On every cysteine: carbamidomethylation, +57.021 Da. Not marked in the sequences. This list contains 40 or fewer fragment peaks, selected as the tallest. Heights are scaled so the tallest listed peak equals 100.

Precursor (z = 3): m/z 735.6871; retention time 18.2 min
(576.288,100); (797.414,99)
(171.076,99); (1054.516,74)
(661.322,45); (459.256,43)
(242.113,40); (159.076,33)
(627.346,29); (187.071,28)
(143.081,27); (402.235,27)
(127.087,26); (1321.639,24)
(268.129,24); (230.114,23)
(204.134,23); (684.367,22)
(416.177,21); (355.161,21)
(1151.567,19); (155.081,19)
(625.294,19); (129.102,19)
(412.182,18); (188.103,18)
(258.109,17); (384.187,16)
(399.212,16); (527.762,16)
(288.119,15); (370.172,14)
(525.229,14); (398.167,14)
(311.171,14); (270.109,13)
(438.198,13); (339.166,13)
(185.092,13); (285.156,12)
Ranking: {"GETGAVGAP(ox)GAP(ox)GPP(ox)GSP(ox)GPAGPTGK": 0.40}
Fragment matches:
* 576.288 = y13++
* 797.414 = y9
* 171.076 = internal-P(ox)G
* 1054.516 = y12
* 661.322 = y15++
* 459.256 = y5
* 242.113 = internal-GAP(ox)
* 159.076 = a2
* 627.346 = y7
* 187.071 = b2
* 143.081 = internal-P(ox)G-CO
* 402.235 = y4
* 127.087 = internal-GP-CO
* 1321.639 = y15
* 268.129 = internal-P(ox)GP
* 230.114 = internal-TGA
* 204.134 = y2
* 684.367 = y8
* 416.177 = b5
* 355.161 = internal-P(ox)GAP(ox)
* 1151.567 = y13
* 155.081 = internal-GP
* 625.294 = b8-H2O
* 129.102 = y1-H2O
* 412.182 = internal-P(ox)GAP(ox)G
* 258.109 = internal-P(ox)GS
* 399.212 = y9++
* 527.762 = y12++
* 288.119 = b3
* 525.229 = internal-P(ox)GPP(ox)GS
* 398.167 = b5-H2O
* 270.109 = b3-H2O
* 438.198 = internal-P(ox)GPP(ox)G
* 339.166 = internal-AP(ox)GP
* 185.092 = internal-AP(ox)
* 285.156 = internal-GAVG

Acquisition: The sample material stems from Homo sapiens. Cleaved with trypsin. Instrument: Q Exactive.